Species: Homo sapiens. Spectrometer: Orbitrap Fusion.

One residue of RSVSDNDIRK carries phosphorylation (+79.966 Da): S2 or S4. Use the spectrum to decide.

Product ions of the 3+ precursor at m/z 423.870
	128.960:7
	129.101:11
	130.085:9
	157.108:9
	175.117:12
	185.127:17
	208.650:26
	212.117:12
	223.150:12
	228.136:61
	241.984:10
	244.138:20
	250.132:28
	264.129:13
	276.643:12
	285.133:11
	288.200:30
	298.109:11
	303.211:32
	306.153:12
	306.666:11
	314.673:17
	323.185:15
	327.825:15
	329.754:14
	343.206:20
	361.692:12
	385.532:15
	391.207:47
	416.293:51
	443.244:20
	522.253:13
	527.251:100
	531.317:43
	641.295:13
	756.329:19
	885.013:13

For b2 at 244.138 and b3 at 343.206, S4 gives a match and placement on S2 gives none. RSVS(+79.97)DNDIRK, modified at S4.

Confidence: 0.95
Marked peaks: 129.10 [y1-H2O]; 130.09 [y1-NH3]; 208.65 [y3(2+)]; 244.14 [b2]; 264.13 [b5-H3PO4(2+)]; 303.21 [y2]; 314.67 [y5-NH3(2+)]; 323.19 [y5(2+)]; 343.21 [b3]; 391.21 [precursor-H3PO4(3+)]; 416.29 [y3]; 527.25 [b5-H3PO4]; 531.32 [y4]; 641.30 [b6-H3PO4]